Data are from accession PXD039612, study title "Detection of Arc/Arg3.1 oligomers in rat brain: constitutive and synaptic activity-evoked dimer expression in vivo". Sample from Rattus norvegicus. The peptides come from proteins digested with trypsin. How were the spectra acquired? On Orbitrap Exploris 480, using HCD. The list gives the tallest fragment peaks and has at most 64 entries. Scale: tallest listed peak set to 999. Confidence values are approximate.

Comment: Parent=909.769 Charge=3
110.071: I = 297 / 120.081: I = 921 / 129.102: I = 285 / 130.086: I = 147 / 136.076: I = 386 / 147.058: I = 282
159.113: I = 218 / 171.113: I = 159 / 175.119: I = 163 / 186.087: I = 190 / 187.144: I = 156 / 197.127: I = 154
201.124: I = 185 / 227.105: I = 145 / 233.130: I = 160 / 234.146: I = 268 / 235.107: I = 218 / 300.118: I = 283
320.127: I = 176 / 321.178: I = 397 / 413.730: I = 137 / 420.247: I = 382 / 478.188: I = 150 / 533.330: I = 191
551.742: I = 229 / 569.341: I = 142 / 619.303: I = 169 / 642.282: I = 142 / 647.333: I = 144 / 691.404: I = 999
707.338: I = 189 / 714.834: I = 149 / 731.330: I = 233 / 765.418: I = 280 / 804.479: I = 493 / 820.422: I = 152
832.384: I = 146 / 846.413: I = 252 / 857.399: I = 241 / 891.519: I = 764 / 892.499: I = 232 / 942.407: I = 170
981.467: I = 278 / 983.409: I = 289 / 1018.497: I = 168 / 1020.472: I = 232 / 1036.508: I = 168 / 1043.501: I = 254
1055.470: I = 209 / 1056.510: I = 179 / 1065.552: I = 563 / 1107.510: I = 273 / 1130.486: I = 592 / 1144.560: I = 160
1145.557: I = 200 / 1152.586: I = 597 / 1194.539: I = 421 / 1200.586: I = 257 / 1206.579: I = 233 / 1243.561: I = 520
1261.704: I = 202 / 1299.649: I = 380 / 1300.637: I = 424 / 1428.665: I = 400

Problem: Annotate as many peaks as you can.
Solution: y2 234.146, y3 321.178, y4 420.247, y5 533.330, y7 691.404, y8 804.479, y9 891.519, y10 1065.552, y11 1152.586, y12 1299.649, b7 731.330, b9 983.409, b10 1130.486, b11 1243.561, b13 1428.665, b13 2+ 714.834, y1-H2O 129.102, y1-NH3 130.086, b12-NH3 2+ 642.282, int. LG 171.113, int. GQ 186.087, int. SL 201.124, int. FS 235.107, imm. H 110.071, imm. F 120.081

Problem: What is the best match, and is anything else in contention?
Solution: SSAQLDEHDFLGQFSC(pam)SLGTIVSSK (90%)